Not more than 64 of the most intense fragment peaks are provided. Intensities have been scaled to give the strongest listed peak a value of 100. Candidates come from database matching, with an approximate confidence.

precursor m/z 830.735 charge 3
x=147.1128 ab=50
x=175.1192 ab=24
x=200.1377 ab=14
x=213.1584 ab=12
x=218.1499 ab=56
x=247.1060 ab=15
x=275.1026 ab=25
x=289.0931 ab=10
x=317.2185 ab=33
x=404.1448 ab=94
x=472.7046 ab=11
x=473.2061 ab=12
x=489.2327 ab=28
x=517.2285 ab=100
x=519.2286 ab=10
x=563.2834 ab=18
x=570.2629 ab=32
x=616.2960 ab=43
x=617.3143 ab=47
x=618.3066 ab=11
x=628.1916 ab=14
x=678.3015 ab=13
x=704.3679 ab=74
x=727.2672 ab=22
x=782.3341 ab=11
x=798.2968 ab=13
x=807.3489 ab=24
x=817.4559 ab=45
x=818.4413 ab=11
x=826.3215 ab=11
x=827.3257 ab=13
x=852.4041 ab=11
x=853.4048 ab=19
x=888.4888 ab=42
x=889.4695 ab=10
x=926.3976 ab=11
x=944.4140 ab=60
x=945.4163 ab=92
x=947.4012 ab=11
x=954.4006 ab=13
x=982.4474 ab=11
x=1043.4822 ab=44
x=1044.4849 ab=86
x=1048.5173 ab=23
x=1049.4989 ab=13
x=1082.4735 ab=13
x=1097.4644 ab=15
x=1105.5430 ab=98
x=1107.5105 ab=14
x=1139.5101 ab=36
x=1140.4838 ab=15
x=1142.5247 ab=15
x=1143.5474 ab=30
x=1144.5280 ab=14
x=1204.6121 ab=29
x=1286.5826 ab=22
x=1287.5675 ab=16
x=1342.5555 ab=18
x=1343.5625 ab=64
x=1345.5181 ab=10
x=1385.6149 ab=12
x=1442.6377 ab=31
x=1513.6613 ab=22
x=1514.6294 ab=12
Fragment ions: 175.1192 is y1+ +R, 704.3679 is y6+, 817.4559 is y7+ +L, 888.4888 is y8+ +A, 1048.5173 is y9+ +C[Carbamidomethyl], 1105.5430 is y10+ +G, 1204.6121 is y11+ +V, 570.2629 is b4+, 782.3341 is b6+ +PD, 1082.4735 is b9+ +ATQ, 1139.5101 is b10+ +G, 1286.5826 is b11+ +F
Leading candidate: FLH[Carbamidomethyl]DPDATQGFVGC[Carbamidomethyl]ALSSNIQR, leaning; alternatively [Carbamidomethyl]-FLHDPDATQGFVGC[Carbamidomethyl]ALSSNIQR, doubtful

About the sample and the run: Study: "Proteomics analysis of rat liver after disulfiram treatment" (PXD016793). The analysed material came from Rattus norvegicus. The sample: strain: Sprague-Dawley; material: liver; treatment: none (standard diet alone); dose: 0 mg/kg body weight; medium: standard diet; time: 12 weeks. For digestion, trypsin was used. Peptides were fragmented with HCD and the spectra were recorded on Q Exactive.